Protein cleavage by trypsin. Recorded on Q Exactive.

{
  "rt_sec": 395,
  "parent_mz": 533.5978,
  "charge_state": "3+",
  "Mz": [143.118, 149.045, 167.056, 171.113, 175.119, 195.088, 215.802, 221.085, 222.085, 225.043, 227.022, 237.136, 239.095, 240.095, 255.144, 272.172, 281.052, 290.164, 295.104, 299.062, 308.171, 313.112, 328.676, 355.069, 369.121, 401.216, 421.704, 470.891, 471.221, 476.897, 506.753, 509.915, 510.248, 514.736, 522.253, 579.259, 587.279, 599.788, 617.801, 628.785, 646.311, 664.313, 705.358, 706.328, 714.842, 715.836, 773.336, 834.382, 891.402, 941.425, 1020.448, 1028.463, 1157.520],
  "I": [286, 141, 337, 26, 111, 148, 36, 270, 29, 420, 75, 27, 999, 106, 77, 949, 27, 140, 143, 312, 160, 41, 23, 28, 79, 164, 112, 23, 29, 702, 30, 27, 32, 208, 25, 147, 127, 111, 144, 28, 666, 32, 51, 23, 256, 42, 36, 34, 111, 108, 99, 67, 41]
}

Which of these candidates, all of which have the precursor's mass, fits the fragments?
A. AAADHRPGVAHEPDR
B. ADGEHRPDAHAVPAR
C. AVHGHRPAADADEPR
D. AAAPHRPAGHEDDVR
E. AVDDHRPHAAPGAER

Candidate C, AVHGHRPAADADEPR. b and y ions matched in the spectrum: 1 for A, 4 for B, 15 for C, 1 for D and 3 for E.

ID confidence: almost certain
What each peak is:
175.12  y1
272.17  y2
401.22  y3
587.28  y5
773.34  y7
941.43  y9
471.22  y9(2+)
617.80  y11(2+)
646.31  y12(2+)
714.84  y13(2+)
476.90  y13(3+)
509.92  y14(3+)
171.11  b2
308.17  b3
506.75  b10(2+)
599.79  b12(2+)
664.31  b13(2+)
255.14  y2-NH3
706.33  y13-NH3(2+)
290.16  b3-H2O
143.12  a2
195.09  internal HG
237.14  internal VH
510.25  y14(3+) isotope